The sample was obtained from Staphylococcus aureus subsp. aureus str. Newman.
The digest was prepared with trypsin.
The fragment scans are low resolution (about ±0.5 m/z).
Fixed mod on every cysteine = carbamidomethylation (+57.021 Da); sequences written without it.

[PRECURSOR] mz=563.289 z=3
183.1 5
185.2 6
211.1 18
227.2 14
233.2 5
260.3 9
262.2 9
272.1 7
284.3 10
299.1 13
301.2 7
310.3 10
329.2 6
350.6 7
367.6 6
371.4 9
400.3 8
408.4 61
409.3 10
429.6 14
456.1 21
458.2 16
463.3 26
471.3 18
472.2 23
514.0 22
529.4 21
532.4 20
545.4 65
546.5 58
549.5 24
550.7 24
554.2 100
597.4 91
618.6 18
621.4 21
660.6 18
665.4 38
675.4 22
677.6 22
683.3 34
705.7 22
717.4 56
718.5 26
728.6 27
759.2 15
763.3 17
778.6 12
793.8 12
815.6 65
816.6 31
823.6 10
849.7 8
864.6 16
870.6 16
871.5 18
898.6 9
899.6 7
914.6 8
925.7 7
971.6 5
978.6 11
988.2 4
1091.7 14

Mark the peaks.
m/z 597.4: y5
m/z 463.3: y8(2+)
m/z 763.3: b7
m/z 1091.7: b10
m/z 299.1: y5(2+)
m/z 978.6: b9
m/z 284.3: y2
m/z 371.4: y3
m/z 925.7: y8
m/z 272.1: b3
m/z 185.2: y1

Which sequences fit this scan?
GDVYQSLSQLPESVR[+10.0083]
Estimated probability: 0.99
Also possible: n/a

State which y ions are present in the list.
y1, y2, y3, y5 and y8.